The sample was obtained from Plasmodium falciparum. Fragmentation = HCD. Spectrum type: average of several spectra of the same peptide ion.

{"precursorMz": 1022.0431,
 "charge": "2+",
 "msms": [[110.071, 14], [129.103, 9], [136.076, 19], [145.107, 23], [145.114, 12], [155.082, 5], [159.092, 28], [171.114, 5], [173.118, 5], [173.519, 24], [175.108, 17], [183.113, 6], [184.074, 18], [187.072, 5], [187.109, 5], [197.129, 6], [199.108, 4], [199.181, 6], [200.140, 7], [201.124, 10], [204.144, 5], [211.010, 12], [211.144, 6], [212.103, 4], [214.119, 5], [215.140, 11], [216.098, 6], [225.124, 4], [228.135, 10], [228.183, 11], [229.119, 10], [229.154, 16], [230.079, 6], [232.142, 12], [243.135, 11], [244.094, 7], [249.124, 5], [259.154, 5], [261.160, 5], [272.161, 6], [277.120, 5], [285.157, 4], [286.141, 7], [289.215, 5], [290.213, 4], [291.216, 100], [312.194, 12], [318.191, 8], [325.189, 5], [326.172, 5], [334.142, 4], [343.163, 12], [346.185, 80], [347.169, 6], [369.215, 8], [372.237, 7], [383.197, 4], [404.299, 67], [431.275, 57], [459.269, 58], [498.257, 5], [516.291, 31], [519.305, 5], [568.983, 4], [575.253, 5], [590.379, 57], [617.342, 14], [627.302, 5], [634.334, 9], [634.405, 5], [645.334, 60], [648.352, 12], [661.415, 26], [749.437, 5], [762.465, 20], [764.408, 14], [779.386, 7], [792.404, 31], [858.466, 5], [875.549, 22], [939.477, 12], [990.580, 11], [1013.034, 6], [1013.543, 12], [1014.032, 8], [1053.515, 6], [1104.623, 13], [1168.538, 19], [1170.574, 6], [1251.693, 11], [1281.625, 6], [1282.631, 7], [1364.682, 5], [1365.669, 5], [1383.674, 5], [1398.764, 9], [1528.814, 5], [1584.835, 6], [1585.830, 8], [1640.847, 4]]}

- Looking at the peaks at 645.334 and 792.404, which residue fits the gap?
  The separation is 147.070, consistent with phenylalanine (F) at residue mass 147.068.

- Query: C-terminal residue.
  The residue is lysine (K).

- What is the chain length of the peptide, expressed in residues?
  15 residues long.

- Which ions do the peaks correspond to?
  {"291.216": "y1 +K[iTRAQ4plex]", "404.299": "y2 +L", "590.379": "y3 +W", "661.415": "y4 +A", "762.465": "y5 +T", "875.549": "y6 +L", "990.580": "y7 +D", "1104.623": "y8 +N", "1251.693": "y9 +F", "1398.764": "y10 +F", "764.408": "y11²⁺ +E", "1584.835": "y12 +G", "232.142": "b1 +[iTRAQ4plex]-S", "346.185": "b2 +N", "459.269": "b3 +I", "516.291": "b4 +G", "645.334": "b5 +E", "792.404": "b6 +F", "939.477": "b7 +F", "1053.515": "b8 +N", "1168.538": "b9 +D", "1281.625": "b10 +L", "617.342": "y9-H2O²⁺", "204.144": "a1", "318.191": "a2", "431.275": "a3", "1013.034": "precursor-H2O²⁺", "171.114": "int. IG", "187.072": "int. GE", "197.129": "int. LT-H2O", "200.140": "int. NI-CO", "201.124": "int. DL-CO", "215.140": "int. LT", "228.135": "int. NI", "229.119": "int. DL", "230.079": "int. ND", "249.124": "int. EF-CO", "277.120": "int. EF", "285.157": "int. NIG", "334.142": "int. GEF", "343.163": "int. NDL", "159.092": "immonium W", "145.107": "cleaved tag", "1013.543": "precursor-H2O²⁺ isotope", "1014.032": "precursor-H2O²⁺ 2nd isotope", "1282.631": "b10 isotope", "1585.830": "y12 isotope"}

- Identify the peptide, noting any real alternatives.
  [iTRAQ4plex]-SNIGEFFNDLTAWLK[iTRAQ4plex]
ID confidence: 0.99

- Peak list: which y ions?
  y1, y2, y3, y4, y5, y6, y7, y8, y9, y10, y11 and y12.

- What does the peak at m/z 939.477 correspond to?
  m/z 939.477: b7, the first 7 residues (SNIGEFF), charge 1+.

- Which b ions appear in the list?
  b1, b2, b3, b4, b5, b6, b7, b8, b9 and b10.